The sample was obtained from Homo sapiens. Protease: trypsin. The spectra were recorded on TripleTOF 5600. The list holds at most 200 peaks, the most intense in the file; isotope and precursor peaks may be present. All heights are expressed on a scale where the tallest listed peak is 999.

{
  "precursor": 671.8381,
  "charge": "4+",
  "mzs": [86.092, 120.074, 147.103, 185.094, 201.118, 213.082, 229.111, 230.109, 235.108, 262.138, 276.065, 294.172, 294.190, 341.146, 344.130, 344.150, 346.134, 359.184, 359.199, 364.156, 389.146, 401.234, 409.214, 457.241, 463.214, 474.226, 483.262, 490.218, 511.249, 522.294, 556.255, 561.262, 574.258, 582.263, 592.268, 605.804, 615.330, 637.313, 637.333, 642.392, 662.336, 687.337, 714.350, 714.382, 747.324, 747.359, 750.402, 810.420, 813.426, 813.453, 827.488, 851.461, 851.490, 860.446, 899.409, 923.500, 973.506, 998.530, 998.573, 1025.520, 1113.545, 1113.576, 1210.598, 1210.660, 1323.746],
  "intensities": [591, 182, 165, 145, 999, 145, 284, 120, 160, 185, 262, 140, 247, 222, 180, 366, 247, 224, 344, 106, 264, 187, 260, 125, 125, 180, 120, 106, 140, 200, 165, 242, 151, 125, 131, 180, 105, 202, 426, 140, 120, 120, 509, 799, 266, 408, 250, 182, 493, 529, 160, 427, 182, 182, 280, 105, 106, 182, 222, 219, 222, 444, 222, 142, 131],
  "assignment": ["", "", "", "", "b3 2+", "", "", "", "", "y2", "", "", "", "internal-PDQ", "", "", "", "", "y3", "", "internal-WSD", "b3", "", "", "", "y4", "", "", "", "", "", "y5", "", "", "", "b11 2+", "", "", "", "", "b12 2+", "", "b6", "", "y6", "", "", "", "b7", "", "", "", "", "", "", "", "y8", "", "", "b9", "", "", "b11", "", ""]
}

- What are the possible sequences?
  IMRPTDVPDQGLLC[Carbamidomethyl]DLLWSDPDK - 99%